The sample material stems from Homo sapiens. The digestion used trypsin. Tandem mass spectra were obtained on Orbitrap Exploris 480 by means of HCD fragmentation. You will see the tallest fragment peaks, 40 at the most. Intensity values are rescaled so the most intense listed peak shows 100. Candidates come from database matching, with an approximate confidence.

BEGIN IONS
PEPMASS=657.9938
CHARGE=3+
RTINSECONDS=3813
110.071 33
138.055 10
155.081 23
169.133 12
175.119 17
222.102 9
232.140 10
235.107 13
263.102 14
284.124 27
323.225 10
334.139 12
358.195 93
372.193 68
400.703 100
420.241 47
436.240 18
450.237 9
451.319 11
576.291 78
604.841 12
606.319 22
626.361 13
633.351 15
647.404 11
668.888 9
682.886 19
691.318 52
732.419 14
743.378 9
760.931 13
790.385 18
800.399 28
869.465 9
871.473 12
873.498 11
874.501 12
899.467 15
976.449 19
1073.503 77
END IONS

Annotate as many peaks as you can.
110.071 Imm-H, 155.081 internal-PG, 175.119 y(1), 232.140 y(2), 284.124 internal-PGQ[Deamidated], 372.193 b(3) 2+, 400.703 b(4) 2+, 420.241 b(1), 450.237 b(5) 2+, 576.291 y(6), 606.319 b(2), 691.318 y(7), 743.378 b(3), 790.385 y(8), 800.399 b(4), 871.473 a(5), 899.467 b(5), 976.449 y(10), 1073.503 y(11)

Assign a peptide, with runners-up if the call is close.
[TMTpro]-DWHGVPGQ[Deamidated]VDAAMAGR - good

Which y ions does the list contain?
y1, y2, y6, y7, y8, y10 and y11.

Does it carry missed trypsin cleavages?
No site was missed.